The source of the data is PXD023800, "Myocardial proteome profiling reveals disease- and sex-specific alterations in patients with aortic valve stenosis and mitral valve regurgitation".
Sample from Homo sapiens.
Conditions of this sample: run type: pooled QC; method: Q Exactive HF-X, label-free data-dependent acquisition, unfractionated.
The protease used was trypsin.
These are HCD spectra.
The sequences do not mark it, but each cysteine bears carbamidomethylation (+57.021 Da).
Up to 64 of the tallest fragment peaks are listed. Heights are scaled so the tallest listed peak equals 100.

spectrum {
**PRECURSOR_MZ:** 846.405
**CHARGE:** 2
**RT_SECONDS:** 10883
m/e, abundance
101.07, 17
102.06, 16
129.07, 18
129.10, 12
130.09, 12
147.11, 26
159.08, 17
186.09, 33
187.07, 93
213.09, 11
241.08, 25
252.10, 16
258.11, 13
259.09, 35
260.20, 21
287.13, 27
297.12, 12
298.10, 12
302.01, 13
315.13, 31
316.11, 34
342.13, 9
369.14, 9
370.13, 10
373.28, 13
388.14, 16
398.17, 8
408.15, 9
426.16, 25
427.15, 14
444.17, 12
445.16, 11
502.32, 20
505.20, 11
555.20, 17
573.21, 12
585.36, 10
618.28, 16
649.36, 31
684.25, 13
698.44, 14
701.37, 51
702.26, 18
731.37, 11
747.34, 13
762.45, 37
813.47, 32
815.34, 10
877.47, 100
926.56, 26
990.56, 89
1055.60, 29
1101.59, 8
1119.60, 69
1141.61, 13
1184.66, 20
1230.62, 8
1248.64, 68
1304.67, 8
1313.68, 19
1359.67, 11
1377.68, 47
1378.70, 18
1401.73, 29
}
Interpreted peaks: 101.07 a2+, 102.06 E immonium, 129.07 b2+, 129.10 y1-H2O+, 130.09 y1-NH3+, 147.11 y1+, 159.08 int GE-CO, 186.09 b3+, 187.07 int GE, 241.08 int EE-H2O, 258.11 int AGE, 259.09 int EE, 260.20 y2+, 287.13 a4+, 297.12 b4-H2O+, 298.10 int GEE-H2O, 315.13 b4+, 316.11 int GEE, 370.13 int EEE-H2O, 373.28 y3+, 388.14 int EEE, 426.16 b5-H2O+, 444.17 b5+, 445.16 int GEEE, 502.32 y4+, 505.20 int DIM(+15.99)E, 555.20 b6-H2O+, 573.21 b6+, 585.36 y5-CH4SO+, 649.36 y5+, 684.25 b7-H2O+, 698.44 y6-CH4SO+, 702.26 b7+, 762.45 y6+, 813.47 y7-CH4SO+, 815.34 b8+, 877.47 y7+, 926.56 y8-CH4SO+, 990.56 y8+, 1055.60 y9-CH4SO+, 1101.59 y9-H2O+, 1119.60 y9+, 1248.64 y10+, 1313.68 y11-CH4SO+, 1359.67 y11-H2O+, 1377.68 y11+
ID: GAGEEEEIDIM(+15.99)ELLK, probability 0.99
Modified residues: oxidation on M11 | Molecular formula: C71H118N16O29S | Monoisotopic mass: 1690.7971 Da | Matched intensity: 82% | Backbone bonds with an ion: 13 of 14 | Protein's organism: Homo sapiens | Precursor neutral mass: 1690.795 Da